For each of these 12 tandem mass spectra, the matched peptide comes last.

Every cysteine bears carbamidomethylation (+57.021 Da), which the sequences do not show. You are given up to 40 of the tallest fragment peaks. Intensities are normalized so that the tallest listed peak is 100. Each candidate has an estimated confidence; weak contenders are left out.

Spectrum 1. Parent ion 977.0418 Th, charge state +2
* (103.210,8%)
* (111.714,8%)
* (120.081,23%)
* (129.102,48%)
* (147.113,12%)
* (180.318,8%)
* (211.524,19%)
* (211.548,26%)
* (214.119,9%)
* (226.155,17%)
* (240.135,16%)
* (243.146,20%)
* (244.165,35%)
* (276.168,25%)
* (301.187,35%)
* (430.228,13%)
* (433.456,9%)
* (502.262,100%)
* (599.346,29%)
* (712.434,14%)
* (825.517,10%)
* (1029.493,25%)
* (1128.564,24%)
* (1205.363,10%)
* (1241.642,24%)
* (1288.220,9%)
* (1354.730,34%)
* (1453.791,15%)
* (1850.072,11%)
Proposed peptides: {"ASVNKVILVGNLGADPETR": 0.90}
Calculated monoisotopic mass: 1952.0691 Da
Explained intensity: 54%
Bond coverage: 7 of 18
Peak assignments:
* (103.210,8%) "?"
* (111.714,8%) "?"
* (120.081,23%) "?"
* (129.102,48%) "?"
* (147.113,12%) "?"
* (180.318,8%) "?"
* (211.524,19%) "?"
* (211.548,26%) "?"
* (214.119,9%) "int. VN"
* (226.155,17%) "?"
* (240.135,16%) "b3-H2O"
* (243.146,20%) "int. NK"
* (244.165,35%) "?"
* (276.168,25%) "y2"
* (301.187,35%) "?"
* (430.228,13%) "?"
* (433.456,9%) "?"
* (502.262,100%) "y4"
* (599.346,29%) "b6"
* (712.434,14%) "b7"
* (825.517,10%) "b8"
* (1029.493,25%) "y10"
* (1128.564,24%) "y11"
* (1205.363,10%) "?"
* (1241.642,24%) "y12"
* (1288.220,9%) "?"
* (1354.730,34%) "y13"
* (1453.791,15%) "y14"
* (1850.072,11%) "?"

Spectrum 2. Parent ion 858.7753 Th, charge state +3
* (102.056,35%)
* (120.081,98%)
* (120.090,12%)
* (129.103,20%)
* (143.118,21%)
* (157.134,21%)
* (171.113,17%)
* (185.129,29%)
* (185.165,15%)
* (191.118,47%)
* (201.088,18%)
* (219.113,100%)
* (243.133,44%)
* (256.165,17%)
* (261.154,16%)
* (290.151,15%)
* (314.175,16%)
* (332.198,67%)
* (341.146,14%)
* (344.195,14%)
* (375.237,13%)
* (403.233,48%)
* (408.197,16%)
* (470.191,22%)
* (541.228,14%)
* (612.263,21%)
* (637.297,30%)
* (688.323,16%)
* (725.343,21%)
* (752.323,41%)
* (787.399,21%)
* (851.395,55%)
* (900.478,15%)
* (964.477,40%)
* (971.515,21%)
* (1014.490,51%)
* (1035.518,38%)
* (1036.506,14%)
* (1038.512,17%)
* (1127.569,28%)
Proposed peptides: {"FAIAPENEAALLEAVALVDTQM(+15.99)NK": 0.99}
Calculated monoisotopic mass: 2573.3047 Da
Explained intensity: 91%
Bond coverage: 12 of 23
Peak assignments:
* (102.056,35%) "immonium E"
* (120.081,98%) "immonium F"
* (120.090,12%) "?"
* (129.103,20%) "y1-H2O"
* (143.118,21%) "int. AV-CO"
* (157.134,21%) "int. AI-CO"
* (171.113,17%) "int. AV"
* (185.129,29%) "int. AI"
* (185.165,15%) "?"
* (191.118,47%) "a2"
* (201.088,18%) "int. EA"
* (219.113,100%) "b2"
* (243.133,44%) "int. LE"
* (256.165,17%) "int. AIA"
* (261.154,16%) "y2"
* (290.151,15%) "?"
* (314.175,16%) "?"
* (332.198,67%) "b3"
* (341.146,14%) "int. PEN"
* (344.195,14%) "y3-CH4SO"
* (375.237,13%) "a4"
* (403.233,48%) "b4"
* (408.197,16%) "y3"
* (470.191,22%) "int. PENE"
* (541.228,14%) "int. PENEA"
* (612.263,21%) "int. PENEAA"
* (637.297,30%) "y5"
* (688.323,16%) "y6-CH4SO"
* (725.343,21%) "?"
* (752.323,41%) "y6"
* (787.399,21%) "y7-CH4SO"
* (851.395,55%) "y7"
* (900.478,15%) "y8-CH4SO"
* (964.477,40%) "y8"
* (971.515,21%) "y9-CH4SO"
* (1014.490,51%) "b10"
* (1035.518,38%) "y9"
* (1036.506,14%) "?"
* (1038.512,17%) "?"
* (1127.569,28%) "b11"

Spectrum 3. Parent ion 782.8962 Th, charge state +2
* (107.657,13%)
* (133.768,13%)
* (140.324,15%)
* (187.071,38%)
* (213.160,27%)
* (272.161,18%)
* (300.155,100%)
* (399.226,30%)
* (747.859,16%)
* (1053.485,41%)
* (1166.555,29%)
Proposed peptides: {"DAIVLGGSTDNEFVK": 0.90}
Calculated monoisotopic mass: 1563.7781 Da
Explained intensity: 75%
Bond coverage: 4 of 14
Peak assignments:
* (107.657,13%) "?"
* (133.768,13%) "?"
* (140.324,15%) "?"
* (187.071,38%) "b2"
* (213.160,27%) "int. IV"
* (272.161,18%) "a3"
* (300.155,100%) "b3"
* (399.226,30%) "b4"
* (747.859,16%) "?"
* (1053.485,41%) "y10"
* (1166.555,29%) "?"

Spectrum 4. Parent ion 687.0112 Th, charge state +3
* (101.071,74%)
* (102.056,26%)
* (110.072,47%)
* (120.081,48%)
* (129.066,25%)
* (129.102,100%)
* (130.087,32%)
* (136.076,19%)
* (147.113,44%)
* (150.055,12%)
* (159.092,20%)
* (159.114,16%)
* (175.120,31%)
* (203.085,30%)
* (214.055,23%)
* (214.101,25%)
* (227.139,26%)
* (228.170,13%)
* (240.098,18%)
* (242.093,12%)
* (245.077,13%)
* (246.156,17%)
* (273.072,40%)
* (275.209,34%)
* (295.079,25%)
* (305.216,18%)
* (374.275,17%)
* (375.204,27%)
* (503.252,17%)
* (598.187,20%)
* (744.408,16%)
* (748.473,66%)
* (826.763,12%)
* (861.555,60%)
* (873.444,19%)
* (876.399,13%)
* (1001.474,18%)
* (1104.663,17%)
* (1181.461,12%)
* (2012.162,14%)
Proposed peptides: {"M(+15.99)M(+15.99)TSDTQQGSVIGAFVVKK": 0.90}
Calculated monoisotopic mass: 2058.0126 Da
Explained intensity: 50%
Bond coverage: 7 of 18
Peak assignments:
* (101.071,74%) "immonium Q"
* (102.056,26%) "?"
* (110.072,47%) "?"
* (120.081,48%) "immonium F"
* (129.066,25%) "?"
* (129.102,100%) "y1-H2O"
* (130.087,32%) "y1-NH3"
* (136.076,19%) "?"
* (147.113,44%) "y1"
* (150.055,12%) "?"
* (159.092,20%) "?"
* (159.114,16%) "?"
* (175.120,31%) "?"
* (203.085,30%) "?"
* (214.055,23%) "?"
* (214.101,25%) "?"
* (227.139,26%) "?"
* (228.170,13%) "?"
* (240.098,18%) "?"
* (242.093,12%) "?"
* (245.077,13%) "?"
* (246.156,17%) "?"
* (273.072,40%) "?"
* (275.209,34%) "y2"
* (295.079,25%) "b2"
* (305.216,18%) "?"
* (374.275,17%) "y3"
* (375.204,27%) "int. GAFV"
* (503.252,17%) "?"
* (598.187,20%) "b5"
* (744.408,16%) "?"
* (748.473,66%) "y7"
* (826.763,12%) "?"
* (861.555,60%) "y8"
* (873.444,19%) "?"
* (876.399,13%) "?"
* (1001.474,18%) "?"
* (1104.663,17%) "?"
* (1181.461,12%) "b11-NH3"
* (2012.162,14%) "?"

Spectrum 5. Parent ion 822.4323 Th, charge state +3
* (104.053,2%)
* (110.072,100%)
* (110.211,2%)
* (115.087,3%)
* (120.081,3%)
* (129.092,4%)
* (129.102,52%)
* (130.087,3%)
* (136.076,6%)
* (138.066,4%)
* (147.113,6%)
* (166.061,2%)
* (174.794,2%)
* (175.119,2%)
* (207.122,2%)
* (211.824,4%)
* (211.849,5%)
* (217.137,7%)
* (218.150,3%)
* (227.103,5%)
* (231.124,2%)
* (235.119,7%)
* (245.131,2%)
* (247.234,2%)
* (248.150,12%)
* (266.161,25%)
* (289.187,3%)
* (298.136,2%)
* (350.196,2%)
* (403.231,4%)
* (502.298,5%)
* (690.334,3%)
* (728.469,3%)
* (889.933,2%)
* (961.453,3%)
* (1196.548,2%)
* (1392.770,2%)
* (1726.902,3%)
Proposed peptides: {"HKPEFTPHVDTGDYIIIVNAAK": 0.90}
Calculated monoisotopic mass: 2464.2751 Da
Explained intensity: 79%
Bond coverage: 7 of 21
Peak assignments:
* (104.053,2%) "?"
* (110.072,100%) "immonium H"
* (110.211,2%) "?"
* (115.087,3%) "?"
* (120.081,3%) "immonium F"
* (129.092,4%) "?"
* (129.102,52%) "y1-H2O"
* (130.087,3%) "y1-NH3"
* (136.076,6%) "immonium Y"
* (138.066,4%) "?"
* (147.113,6%) "y1"
* (166.061,2%) "?"
* (174.794,2%) "?"
* (175.119,2%) "?"
* (207.122,2%) "?"
* (211.824,4%) "?"
* (211.849,5%) "?"
* (217.137,7%) "?"
* (218.150,3%) "y2"
* (227.103,5%) "int. PE"
* (231.124,2%) "?"
* (235.119,7%) "int. PH"
* (245.131,2%) "?"
* (247.234,2%) "?"
* (248.150,12%) "b2-H2O"
* (266.161,25%) "b2"
* (289.187,3%) "y3"
* (298.136,2%) "?"
* (350.196,2%) "?"
* (403.231,4%) "y4"
* (502.298,5%) "y5"
* (690.334,3%) "?"
* (728.469,3%) "y7"
* (889.933,2%) "?"
* (961.453,3%) "?"
* (1196.548,2%) "?"
* (1392.770,2%) "?"
* (1726.902,3%) "?"

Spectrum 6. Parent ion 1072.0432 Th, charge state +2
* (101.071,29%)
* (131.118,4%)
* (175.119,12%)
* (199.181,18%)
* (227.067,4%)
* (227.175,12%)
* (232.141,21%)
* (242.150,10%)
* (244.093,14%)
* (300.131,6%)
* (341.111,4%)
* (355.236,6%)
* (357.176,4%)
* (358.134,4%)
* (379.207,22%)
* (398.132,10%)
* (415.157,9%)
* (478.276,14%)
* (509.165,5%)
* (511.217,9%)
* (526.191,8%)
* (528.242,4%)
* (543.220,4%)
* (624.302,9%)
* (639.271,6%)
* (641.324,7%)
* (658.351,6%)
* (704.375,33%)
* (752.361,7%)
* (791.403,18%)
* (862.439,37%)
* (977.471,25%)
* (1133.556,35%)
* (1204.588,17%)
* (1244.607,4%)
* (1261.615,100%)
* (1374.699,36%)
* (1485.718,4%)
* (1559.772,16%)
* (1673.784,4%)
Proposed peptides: {"LLQDNGQIGAGVDASPEVFGR": 0.99}
Calculated monoisotopic mass: 2142.0705 Da
Explained intensity: 88%
Bond coverage: 16 of 20
Peak assignments:
* (101.071,29%) "immonium Q"
* (131.118,4%) "?"
* (175.119,12%) "y1"
* (199.181,18%) "a2"
* (227.067,4%) "?"
* (227.175,12%) "b2"
* (232.141,21%) "y2"
* (242.150,10%) "int. LQ"
* (244.093,14%) "int. QD"
* (300.131,6%) "int. NGQ"
* (341.111,4%) "?"
* (355.236,6%) "b3"
* (357.176,4%) "int. LQD"
* (358.134,4%) "int. QDN"
* (379.207,22%) "y3"
* (398.132,10%) "?"
* (415.157,9%) "int. QDNG"
* (478.276,14%) "y4"
* (509.165,5%) "?"
* (511.217,9%) "?"
* (526.191,8%) "?"
* (528.242,4%) "?"
* (543.220,4%) "?"
* (624.302,9%) "b6-NH3"
* (639.271,6%) "?"
* (641.324,7%) "b6"
* (658.351,6%) "?"
* (704.375,33%) "y6"
* (752.361,7%) "b7-NH3"
* (791.403,18%) "y7"
* (862.439,37%) "y8"
* (977.471,25%) "y9"
* (1133.556,35%) "y11"
* (1204.588,17%) "y12"
* (1244.607,4%) "?"
* (1261.615,100%) "y13"
* (1374.699,36%) "y14"
* (1485.718,4%) "y15-NH3"
* (1559.772,16%) "y16"
* (1673.784,4%) "?"

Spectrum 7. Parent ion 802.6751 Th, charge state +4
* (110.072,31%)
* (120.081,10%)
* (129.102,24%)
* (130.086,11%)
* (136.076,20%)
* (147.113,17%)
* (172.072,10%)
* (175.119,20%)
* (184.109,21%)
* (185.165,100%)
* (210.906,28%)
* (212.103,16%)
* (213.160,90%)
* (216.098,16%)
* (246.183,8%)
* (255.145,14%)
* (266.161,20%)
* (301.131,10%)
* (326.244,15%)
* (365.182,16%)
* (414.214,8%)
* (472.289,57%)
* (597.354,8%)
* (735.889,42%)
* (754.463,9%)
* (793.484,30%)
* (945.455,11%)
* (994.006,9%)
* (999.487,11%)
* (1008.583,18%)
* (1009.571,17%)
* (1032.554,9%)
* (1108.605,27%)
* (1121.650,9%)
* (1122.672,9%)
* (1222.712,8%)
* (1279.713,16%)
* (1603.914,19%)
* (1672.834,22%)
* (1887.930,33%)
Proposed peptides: {"VLLYHKPAGEIVSQSDPEGRPTVFDSLPR": 0.90}
Calculated monoisotopic mass: 3206.6724 Da
Explained intensity: 61%
Bond coverage: 9 of 28
Peak assignments:
* (110.072,31%) "immonium H"
* (120.081,10%) "immonium F"
* (129.102,24%) "?"
* (130.086,11%) "?"
* (136.076,20%) "immonium Y"
* (147.113,17%) "?"
* (172.072,10%) "?"
* (175.119,20%) "y1"
* (184.109,21%) "?"
* (185.165,100%) "a2"
* (210.906,28%) "?"
* (212.103,16%) "?"
* (213.160,90%) "b2"
* (216.098,16%) "int. SQ"
* (246.183,8%) "?"
* (255.145,14%) "y2-NH3"
* (266.161,20%) "int. HK"
* (301.131,10%) "int. YH"
* (326.244,15%) "b3"
* (365.182,16%) "?"
* (414.214,8%) "int. LYH"
* (472.289,57%) "y4"
* (597.354,8%) "?"
* (735.889,42%) "y13++"
* (754.463,9%) "b6"
* (793.484,30%) "?"
* (945.455,11%) "?"
* (994.006,9%) "y18++"
* (999.487,11%) "?"
* (1008.583,18%) "?"
* (1009.571,17%) "?"
* (1032.554,9%) "?"
* (1108.605,27%) "?"
* (1121.650,9%) "?"
* (1122.672,9%) "?"
* (1222.712,8%) "?"
* (1279.713,16%) "?"
* (1603.914,19%) "?"
* (1672.834,22%) "y15"
* (1887.930,33%) "y17"

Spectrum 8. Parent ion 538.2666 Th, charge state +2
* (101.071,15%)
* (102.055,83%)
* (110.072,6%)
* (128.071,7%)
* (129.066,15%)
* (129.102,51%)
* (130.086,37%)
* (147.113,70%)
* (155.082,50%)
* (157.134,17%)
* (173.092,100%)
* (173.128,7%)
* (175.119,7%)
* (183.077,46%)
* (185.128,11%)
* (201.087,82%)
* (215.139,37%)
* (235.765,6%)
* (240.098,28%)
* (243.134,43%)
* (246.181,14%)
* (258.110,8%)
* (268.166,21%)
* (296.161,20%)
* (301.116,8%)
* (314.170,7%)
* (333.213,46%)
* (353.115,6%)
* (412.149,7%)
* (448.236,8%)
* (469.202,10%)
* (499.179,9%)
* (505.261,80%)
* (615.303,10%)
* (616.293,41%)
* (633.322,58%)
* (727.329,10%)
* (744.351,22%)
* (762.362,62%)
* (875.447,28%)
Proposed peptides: {"EALEQGDSVK": 0.99}
Calculated monoisotopic mass: 1074.5193 Da
Explained intensity: 86%
Bond coverage: 8 of 9
Peak assignments:
* (101.071,15%) "immonium Q"
* (102.055,83%) "a1"
* (110.072,6%) "?"
* (128.071,7%) "?"
* (129.066,15%) "?"
* (129.102,51%) "y1-H2O"
* (130.086,37%) "y1-NH3"
* (147.113,70%) "y1"
* (155.082,50%) "?"
* (157.134,17%) "int. AL-CO"
* (173.092,100%) "a2"
* (173.128,7%) "?"
* (175.119,7%) "?"
* (183.077,46%) "b2-H2O"
* (185.128,11%) "int. AL"
* (201.087,82%) "b2"
* (215.139,37%) "int. LE-CO"
* (235.765,6%) "?"
* (240.098,28%) "int. EQ-H2O"
* (243.134,43%) "int. LE"
* (246.181,14%) "y2"
* (258.110,8%) "int. EQ"
* (268.166,21%) "?"
* (296.161,20%) "b3-H2O"
* (301.116,8%) "int. QGD"
* (314.170,7%) "b3"
* (333.213,46%) "y3"
* (353.115,6%) "?"
* (412.149,7%) "?"
* (448.236,8%) "y4"
* (469.202,10%) "?"
* (499.179,9%) "?"
* (505.261,80%) "y5"
* (615.303,10%) "?"
* (616.293,41%) "y6-NH3"
* (633.322,58%) "y6"
* (727.329,10%) "?"
* (744.351,22%) "y7-H2O"
* (762.362,62%) "y7"
* (875.447,28%) "y8"

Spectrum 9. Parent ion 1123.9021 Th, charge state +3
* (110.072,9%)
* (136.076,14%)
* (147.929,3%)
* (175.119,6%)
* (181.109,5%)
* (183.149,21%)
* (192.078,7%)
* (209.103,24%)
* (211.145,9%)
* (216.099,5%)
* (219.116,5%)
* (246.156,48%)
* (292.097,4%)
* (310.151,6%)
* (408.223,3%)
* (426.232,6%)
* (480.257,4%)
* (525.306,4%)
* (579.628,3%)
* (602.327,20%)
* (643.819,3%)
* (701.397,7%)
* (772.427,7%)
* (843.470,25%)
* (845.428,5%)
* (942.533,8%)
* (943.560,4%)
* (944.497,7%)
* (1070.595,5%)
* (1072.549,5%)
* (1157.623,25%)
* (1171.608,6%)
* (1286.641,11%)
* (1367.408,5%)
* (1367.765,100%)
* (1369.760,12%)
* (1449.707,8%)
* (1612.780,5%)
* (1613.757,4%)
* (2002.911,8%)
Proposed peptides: {"AHTGLLDHVQVDYYGSM(+15.99)VPISQVAAVGLADAR": 0.99}
Calculated monoisotopic mass: 3368.6823 Da
Explained intensity: 90%
Bond coverage: 20 of 31
Peak assignments:
* (110.072,9%) "immonium H"
* (136.076,14%) "immonium Y"
* (147.929,3%) "?"
* (175.119,6%) "y1"
* (181.109,5%) "a2"
* (183.149,21%) "int. PI-CO"
* (192.078,7%) "?"
* (209.103,24%) "b2"
* (211.145,9%) "int. PI"
* (216.099,5%) "int. SQ"
* (219.116,5%) "?"
* (246.156,48%) "y2"
* (292.097,4%) "int. GSM(+15.99)"
* (310.151,6%) "b3"
* (408.223,3%) "?"
* (426.232,6%) "int. PISQ"
* (480.257,4%) "b5"
* (525.306,4%) "int. PISQV"
* (579.628,3%) "?"
* (602.327,20%) "y6"
* (643.819,3%) "b12++"
* (701.397,7%) "y7"
* (772.427,7%) "y8"
* (843.470,25%) "y9"
* (845.428,5%) "b8"
* (942.533,8%) "y10"
* (943.560,4%) "?"
* (944.497,7%) "b9"
* (1070.595,5%) "y11"
* (1072.549,5%) "b10"
* (1157.623,25%) "y12"
* (1171.608,6%) "b11"
* (1286.641,11%) "b12"
* (1367.408,5%) "?"
* (1367.765,100%) "y14"
* (1369.760,12%) "?"
* (1449.707,8%) "b13"
* (1612.780,5%) "b14"
* (1613.757,4%) "?"
* (2002.911,8%) "b18"

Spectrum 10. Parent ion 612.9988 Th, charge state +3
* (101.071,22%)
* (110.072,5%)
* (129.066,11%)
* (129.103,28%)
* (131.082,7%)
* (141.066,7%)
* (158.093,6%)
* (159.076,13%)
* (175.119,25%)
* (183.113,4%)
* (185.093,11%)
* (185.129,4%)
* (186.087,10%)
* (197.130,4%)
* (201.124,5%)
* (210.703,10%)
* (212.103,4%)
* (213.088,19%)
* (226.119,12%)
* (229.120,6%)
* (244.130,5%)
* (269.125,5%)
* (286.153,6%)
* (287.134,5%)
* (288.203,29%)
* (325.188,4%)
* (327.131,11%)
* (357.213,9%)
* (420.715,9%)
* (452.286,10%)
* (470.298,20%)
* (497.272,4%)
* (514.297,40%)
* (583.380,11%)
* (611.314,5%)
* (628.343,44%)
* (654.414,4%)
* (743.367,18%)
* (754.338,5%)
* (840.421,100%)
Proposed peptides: {"LDKLIAGTGQPDNPELR": 0.99}
Calculated monoisotopic mass: 1835.9741 Da
Explained intensity: 88%
Bond coverage: 11 of 16
Peak assignments:
* (101.071,22%) "immonium Q"
* (110.072,5%) "?"
* (129.066,11%) "int. AG"
* (129.103,28%) "?"
* (131.082,7%) "int. GT-CO"
* (141.066,7%) "int. GT-H2O"
* (158.093,6%) "y1-NH3"
* (159.076,13%) "int. GT"
* (175.119,25%) "y1"
* (183.113,4%) "?"
* (185.093,11%) "int. PD-CO"
* (185.129,4%) "int. IA"
* (186.087,10%) "int. GQ"
* (197.130,4%) "?"
* (201.124,5%) "a2"
* (210.703,10%) "?"
* (212.103,4%) "int. NP"
* (213.088,19%) "int. PD"
* (226.119,12%) "int. QP"
* (229.120,6%) "b2"
* (244.130,5%) "int. DK"
* (269.125,5%) "int. TGQ-H2O"
* (286.153,6%) "?"
* (287.134,5%) "int. TGQ"
* (288.203,29%) "y2"
* (325.188,4%) "?"
* (327.131,11%) "int. PDN"
* (357.213,9%) "b3"
* (420.715,9%) "y7++"
* (452.286,10%) "b4-H2O"
* (470.298,20%) "b4"
* (497.272,4%) "y4-NH3"
* (514.297,40%) "y4"
* (583.380,11%) "b5"
* (611.314,5%) "y5-NH3"
* (628.343,44%) "y5"
* (654.414,4%) "b6"
* (743.367,18%) "y6"
* (754.338,5%) "?"
* (840.421,100%) "y7"

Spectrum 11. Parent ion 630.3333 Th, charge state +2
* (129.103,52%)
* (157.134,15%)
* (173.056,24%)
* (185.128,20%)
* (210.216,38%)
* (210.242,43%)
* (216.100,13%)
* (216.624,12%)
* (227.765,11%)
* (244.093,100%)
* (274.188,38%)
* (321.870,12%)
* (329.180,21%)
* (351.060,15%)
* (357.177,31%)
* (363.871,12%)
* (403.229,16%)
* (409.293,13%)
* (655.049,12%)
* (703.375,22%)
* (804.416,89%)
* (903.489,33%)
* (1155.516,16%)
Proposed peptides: {"GDALVTGKDEVR": 0.99}
Calculated monoisotopic mass: 1258.6517 Da
Explained intensity: 64%
Bond coverage: 7 of 11
Peak assignments:
* (129.103,52%) "?"
* (157.134,15%) "int. AL-CO"
* (173.056,24%) "b2"
* (185.128,20%) "int. AL"
* (210.216,38%) "?"
* (210.242,43%) "?"
* (216.100,13%) "a3"
* (216.624,12%) "?"
* (227.765,11%) "?"
* (244.093,100%) "b3"
* (274.188,38%) "y2"
* (321.870,12%) "?"
* (329.180,21%) "a4"
* (351.060,15%) "?"
* (357.177,31%) "b4"
* (363.871,12%) "?"
* (403.229,16%) "y3"
* (409.293,13%) "?"
* (655.049,12%) "?"
* (703.375,22%) "y6"
* (804.416,89%) "y7"
* (903.489,33%) "y8"
* (1155.516,16%) "?"

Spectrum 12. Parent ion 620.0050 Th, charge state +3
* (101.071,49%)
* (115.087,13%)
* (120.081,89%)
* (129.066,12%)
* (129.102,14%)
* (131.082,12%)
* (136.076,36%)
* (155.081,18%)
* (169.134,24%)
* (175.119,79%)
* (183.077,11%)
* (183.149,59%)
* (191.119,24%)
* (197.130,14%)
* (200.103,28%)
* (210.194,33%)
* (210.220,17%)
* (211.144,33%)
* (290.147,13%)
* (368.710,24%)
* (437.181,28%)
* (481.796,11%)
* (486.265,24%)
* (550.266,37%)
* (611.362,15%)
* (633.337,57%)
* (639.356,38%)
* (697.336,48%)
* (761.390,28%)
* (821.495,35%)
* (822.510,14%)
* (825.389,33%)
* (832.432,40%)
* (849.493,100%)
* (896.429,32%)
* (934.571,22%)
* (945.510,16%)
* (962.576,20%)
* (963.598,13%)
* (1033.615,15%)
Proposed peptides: {"GATGRPVPLLAQFLM(+15.99)DR": 0.99}
Calculated monoisotopic mass: 1856.9931 Da
Explained intensity: 81%
Bond coverage: 11 of 16
Peak assignments:
* (101.071,49%) "a2"
* (115.087,13%) "?"
* (120.081,89%) "immonium F"
* (129.066,12%) "b2"
* (129.102,14%) "?"
* (131.082,12%) "?"
* (136.076,36%) "?"
* (155.081,18%) "?"
* (169.134,24%) "int. PV-CO"
* (175.119,79%) "y1"
* (183.077,11%) "?"
* (183.149,59%) "int. PL-CO"
* (191.119,24%) "?"
* (197.130,14%) "int. PV"
* (200.103,28%) "int. AQ"
* (210.194,33%) "?"
* (210.220,17%) "?"
* (211.144,33%) "int. PL"
* (290.147,13%) "y2"
* (368.710,24%) "b8++"
* (437.181,28%) "y3"
* (481.796,11%) "b10++"
* (486.265,24%) "y4-CH4SO"
* (550.266,37%) "y4"
* (611.362,15%) "a7"
* (633.337,57%) "y5-CH4SO"
* (639.356,38%) "b7"
* (697.336,48%) "y5"
* (761.390,28%) "y6-CH4SO"
* (821.495,35%) "a9"
* (822.510,14%) "?"
* (825.389,33%) "y6"
* (832.432,40%) "y7-CH4SO"
* (849.493,100%) "b9"
* (896.429,32%) "y7"
* (934.571,22%) "?"
* (945.510,16%) "y8-CH4SO"
* (962.576,20%) "b10"
* (963.598,13%) "?"
* (1033.615,15%) "b11"

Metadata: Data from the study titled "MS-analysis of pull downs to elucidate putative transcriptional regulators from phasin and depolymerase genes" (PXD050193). Species: Cupriavidus necator H16. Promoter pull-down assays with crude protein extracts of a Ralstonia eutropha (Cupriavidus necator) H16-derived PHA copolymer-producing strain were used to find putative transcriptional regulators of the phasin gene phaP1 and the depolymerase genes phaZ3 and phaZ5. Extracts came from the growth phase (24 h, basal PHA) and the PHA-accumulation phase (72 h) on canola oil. Protein cleavage by trypsin. Spectrometer: Q Exactive HF. Processing: isotope clusters collapsed and converted to charge 1; other peaks left as measured.